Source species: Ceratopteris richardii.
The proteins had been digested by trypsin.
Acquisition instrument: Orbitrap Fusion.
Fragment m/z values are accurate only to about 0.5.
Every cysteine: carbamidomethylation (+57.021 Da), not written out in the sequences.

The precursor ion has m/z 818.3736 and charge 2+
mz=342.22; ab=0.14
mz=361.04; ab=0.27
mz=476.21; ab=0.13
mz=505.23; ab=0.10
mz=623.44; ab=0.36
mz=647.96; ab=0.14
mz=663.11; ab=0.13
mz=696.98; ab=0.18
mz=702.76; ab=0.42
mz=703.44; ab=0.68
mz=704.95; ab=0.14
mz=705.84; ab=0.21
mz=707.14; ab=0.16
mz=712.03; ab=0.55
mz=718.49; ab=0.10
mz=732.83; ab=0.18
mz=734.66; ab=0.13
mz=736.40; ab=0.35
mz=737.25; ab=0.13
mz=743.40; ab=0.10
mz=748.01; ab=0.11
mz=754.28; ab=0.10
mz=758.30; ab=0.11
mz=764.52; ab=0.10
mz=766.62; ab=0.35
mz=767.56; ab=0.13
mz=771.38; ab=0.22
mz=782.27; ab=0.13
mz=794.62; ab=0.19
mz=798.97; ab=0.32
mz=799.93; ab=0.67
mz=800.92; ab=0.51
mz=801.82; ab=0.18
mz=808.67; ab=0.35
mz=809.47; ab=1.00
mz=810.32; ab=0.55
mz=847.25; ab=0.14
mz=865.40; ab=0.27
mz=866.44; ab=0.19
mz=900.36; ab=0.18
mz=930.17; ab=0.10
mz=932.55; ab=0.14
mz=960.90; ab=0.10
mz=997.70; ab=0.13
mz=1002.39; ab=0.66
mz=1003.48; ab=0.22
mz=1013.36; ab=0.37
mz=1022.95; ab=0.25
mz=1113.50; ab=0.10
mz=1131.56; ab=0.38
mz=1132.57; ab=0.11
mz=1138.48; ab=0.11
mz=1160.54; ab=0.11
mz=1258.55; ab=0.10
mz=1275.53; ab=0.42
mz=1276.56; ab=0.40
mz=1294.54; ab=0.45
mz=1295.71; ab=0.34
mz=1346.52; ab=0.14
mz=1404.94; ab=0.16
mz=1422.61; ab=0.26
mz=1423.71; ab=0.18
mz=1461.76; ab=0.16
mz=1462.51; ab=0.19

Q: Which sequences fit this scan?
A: NVQYEHELFDADR, 99%

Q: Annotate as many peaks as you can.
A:
342.22: b3
361.04: y3
476.21: y4
505.23: b4
623.44: y5
647.96: y10++
712.03: y11++
736.40: y6
737.25: y6 isotope
754.28: b6-NH3
771.38: b6
809.47: p-H2O++
865.40: y7
866.44: y7 isotope
900.36: b7
1002.39: y8
1003.48: y8 isotope
1013.36: b8
1113.50: y9-H2O
1131.56: y9
1132.57: y9 isotope
1160.54: b9
1258.55: b10-NH3
1275.53: b10
1276.56: b10 isotope
1294.54: y10
1295.71: y10 isotope
1346.52: b11
1422.61: y11
1423.71: y11 isotope
1461.76: b12

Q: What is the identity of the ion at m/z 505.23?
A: m/z 505.23 is due to b4, that is, the first 4 residues (NVQY), charge 1+.

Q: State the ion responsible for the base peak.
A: The peak at m/z 809.47 is the ion p-H2O++, which here means the whole peptide after loss of water.

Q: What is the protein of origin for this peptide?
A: Acetyl-coenzyme A synthetase (KP509_20G073600, A0A8T2SH27), residues 86 to 98.

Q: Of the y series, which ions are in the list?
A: y3, y4, y5, y6, y7, y8, y9, y10 and y11.